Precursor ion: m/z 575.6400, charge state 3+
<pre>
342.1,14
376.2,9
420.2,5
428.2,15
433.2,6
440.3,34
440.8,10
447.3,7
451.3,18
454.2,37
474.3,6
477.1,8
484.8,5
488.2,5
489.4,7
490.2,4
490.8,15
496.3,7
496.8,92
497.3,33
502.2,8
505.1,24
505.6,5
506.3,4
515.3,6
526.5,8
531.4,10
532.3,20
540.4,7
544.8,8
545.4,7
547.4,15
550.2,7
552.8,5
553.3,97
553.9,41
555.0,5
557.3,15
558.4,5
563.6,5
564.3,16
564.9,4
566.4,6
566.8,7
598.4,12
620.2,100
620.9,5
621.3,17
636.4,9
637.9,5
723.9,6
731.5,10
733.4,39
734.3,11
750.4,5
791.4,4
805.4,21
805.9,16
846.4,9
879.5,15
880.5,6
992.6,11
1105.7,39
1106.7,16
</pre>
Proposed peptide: (tmtpro)-ALFNELLPEDYP, near certain, 99%
Modifications: a TMTpro tag on the N-terminus
Calculated mass: 1723.8993 Da
Error: -0.7 ppm
Intensity explained: 51%
Bonds covered: 8 of 11
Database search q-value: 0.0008
Protein match: DNA-directed RNA polymerase subunit beta' (rpoC, A0ABY3WDV2)
Neutral mass: 1723.898 Da
Residues the ladder does not order: A1-L2, P8-D10
Annotation: 376.2 = b1 or y3-18; 440.3 = b5(2+); 489.4 = b2; 496.8 = b6(2+); 553.3 = b7(2+); 620.2 = y5; 636.4 = b3; 723.9 = b10(2+); 733.4 = y6; 734.3 = y6+i; 750.4 = b4; 805.4 = b11(2+); 846.4 = y7; 879.5 = b5; 880.5 = b5+i; 992.6 = b6; 1105.7 = b7; 1106.7 = b7+i

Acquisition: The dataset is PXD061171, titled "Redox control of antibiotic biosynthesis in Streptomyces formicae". Source species: Streptomyces formicae. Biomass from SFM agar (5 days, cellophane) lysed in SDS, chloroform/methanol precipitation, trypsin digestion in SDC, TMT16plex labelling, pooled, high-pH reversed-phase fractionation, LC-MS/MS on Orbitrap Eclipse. Experimental condition: material: whole-cell biomass; medium: SFM agar; time: 5 days growth. Digestion enzyme: trypsin. Peptides were fragmented with CID and the spectra were recorded on Orbitrap Eclipse. MS2 resolution: low (0.5 m/z tolerance).